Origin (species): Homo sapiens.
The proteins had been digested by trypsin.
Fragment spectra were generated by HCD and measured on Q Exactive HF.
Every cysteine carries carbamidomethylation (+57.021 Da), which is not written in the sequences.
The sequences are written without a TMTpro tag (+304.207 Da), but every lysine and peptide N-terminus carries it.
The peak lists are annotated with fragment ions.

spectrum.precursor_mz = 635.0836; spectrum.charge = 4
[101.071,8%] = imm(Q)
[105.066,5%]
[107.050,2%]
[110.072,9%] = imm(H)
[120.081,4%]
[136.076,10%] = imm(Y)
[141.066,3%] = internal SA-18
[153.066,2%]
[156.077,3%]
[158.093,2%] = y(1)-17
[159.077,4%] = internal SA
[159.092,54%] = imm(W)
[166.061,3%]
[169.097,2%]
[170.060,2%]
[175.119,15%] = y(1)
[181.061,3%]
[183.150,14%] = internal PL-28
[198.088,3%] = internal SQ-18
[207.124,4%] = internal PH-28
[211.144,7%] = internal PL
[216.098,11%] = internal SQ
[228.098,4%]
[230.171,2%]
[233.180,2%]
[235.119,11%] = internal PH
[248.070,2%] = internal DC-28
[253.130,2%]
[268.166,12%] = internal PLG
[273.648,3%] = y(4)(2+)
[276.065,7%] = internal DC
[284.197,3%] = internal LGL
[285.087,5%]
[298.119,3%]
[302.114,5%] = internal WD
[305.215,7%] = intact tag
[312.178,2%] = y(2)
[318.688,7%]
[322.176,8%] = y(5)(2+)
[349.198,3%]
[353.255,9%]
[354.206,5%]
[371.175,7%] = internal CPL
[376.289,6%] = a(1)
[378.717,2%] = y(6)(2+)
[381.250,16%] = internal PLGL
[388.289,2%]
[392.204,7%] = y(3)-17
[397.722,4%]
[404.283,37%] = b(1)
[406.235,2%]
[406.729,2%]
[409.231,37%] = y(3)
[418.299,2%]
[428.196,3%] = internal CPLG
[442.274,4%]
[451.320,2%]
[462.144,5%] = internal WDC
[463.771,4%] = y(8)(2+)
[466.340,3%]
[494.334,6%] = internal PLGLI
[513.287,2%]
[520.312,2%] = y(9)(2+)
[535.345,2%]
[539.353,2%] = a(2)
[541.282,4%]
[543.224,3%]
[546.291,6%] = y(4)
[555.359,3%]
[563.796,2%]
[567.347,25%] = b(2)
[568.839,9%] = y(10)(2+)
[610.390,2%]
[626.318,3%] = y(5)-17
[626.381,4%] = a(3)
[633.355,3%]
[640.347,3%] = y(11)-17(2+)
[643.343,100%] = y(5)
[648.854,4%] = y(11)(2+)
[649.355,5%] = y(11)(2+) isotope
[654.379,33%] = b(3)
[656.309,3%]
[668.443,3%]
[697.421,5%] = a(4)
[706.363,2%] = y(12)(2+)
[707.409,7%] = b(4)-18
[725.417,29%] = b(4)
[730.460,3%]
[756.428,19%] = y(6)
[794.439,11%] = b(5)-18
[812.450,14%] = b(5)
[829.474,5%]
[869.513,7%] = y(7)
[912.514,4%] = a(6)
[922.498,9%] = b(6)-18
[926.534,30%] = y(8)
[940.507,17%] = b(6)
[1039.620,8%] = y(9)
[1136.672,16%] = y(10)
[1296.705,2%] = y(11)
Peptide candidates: {"VYSASQWDCPLGLIPHPHR": 0.99}
Formula: C109[13C]7H174N30[15N]2O30S | Theoretical neutral mass: 2536.2970 Da | Precursor mass error: +3.3 ppm | Share of listed intensity explained: 85% | Backbone bonds with an ion: 18 of 18 | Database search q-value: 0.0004 | Protein: DNA damage-binding protein 2 (DDB2, Q92466) | Protein positions: 314-332 | Organism: Homo sapiens | Precursor neutral mass: 2536.305 Da